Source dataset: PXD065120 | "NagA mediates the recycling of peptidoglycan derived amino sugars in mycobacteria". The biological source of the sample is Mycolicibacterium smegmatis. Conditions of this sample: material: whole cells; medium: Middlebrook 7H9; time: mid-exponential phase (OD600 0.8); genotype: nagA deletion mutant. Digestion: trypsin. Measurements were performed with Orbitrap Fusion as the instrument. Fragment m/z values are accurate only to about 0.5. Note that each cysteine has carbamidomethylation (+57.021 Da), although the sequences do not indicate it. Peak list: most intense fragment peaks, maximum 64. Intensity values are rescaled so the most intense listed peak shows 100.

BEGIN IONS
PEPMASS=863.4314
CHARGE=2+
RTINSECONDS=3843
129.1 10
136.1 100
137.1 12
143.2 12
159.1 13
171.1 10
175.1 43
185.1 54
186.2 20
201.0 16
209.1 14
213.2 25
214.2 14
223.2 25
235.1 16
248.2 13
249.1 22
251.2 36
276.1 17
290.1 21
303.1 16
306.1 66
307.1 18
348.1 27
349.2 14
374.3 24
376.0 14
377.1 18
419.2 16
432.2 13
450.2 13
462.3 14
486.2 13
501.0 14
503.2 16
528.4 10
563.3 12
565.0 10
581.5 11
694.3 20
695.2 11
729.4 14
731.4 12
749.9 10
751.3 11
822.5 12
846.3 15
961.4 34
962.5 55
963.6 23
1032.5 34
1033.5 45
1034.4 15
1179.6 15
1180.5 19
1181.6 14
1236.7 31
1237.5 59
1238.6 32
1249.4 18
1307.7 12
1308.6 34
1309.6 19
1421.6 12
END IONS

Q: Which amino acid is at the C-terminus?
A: It is arginine (R).

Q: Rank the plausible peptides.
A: {"AAYLAGFAGSSNLEAQR": 0.99}

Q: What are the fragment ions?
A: 136.1 -> imm. Y, 143.2 -> b2, 175.1 -> y1, 303.1 -> y2, 306.1 -> b3, 374.3 -> y3, 419.2 -> b4, 462.3 -> a5, 486.2 -> y4-NH3, 503.2 -> y4, 694.3 -> b7, 695.2 -> b7 13C, 822.5 -> b9, 961.4 -> y9, 1032.5 -> y10, 1179.6 -> y11, 1236.7 -> y12, 1307.7 -> y13

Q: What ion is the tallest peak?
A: m/z 136.1 is assigned as imm. Y, that is, the immonium ion of tyrosine.

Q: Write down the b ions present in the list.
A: b2, b3, b4, b7 and b9.